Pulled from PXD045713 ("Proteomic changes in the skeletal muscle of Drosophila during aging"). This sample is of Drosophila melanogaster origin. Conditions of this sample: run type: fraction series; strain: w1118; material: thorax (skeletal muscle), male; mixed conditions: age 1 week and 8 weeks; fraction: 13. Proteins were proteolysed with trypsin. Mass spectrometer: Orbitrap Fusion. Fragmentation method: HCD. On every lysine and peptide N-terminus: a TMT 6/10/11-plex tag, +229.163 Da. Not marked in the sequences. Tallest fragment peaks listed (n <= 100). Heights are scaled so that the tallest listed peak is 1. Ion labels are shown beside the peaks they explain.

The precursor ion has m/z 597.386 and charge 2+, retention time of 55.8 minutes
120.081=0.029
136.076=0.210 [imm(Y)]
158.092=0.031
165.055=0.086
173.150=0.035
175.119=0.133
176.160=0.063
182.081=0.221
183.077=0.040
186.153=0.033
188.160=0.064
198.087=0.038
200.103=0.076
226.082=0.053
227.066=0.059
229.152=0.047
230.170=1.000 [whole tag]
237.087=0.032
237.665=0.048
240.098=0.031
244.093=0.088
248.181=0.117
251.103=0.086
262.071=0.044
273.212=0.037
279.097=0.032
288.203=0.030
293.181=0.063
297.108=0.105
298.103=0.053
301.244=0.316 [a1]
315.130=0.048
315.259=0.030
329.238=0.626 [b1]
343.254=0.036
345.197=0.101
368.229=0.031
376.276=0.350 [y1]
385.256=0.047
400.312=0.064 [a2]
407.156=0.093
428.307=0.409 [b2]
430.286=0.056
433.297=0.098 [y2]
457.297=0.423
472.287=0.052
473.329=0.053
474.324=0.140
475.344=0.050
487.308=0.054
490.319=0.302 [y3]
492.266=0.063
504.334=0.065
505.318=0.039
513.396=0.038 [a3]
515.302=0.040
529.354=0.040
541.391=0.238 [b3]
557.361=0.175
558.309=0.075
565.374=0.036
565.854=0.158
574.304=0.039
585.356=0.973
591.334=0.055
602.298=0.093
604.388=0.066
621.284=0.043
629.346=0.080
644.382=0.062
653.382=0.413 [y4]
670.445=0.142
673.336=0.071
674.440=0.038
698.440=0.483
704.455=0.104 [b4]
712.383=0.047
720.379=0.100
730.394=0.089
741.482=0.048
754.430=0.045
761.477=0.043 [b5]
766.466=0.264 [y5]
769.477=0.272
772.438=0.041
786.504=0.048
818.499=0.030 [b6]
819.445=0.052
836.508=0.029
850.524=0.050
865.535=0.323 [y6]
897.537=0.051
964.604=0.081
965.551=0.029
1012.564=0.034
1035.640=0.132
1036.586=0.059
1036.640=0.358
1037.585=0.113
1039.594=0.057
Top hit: VVIYGGK [high]
Share of listed intensity explained: 39%
Order not fixed by the main ion series: none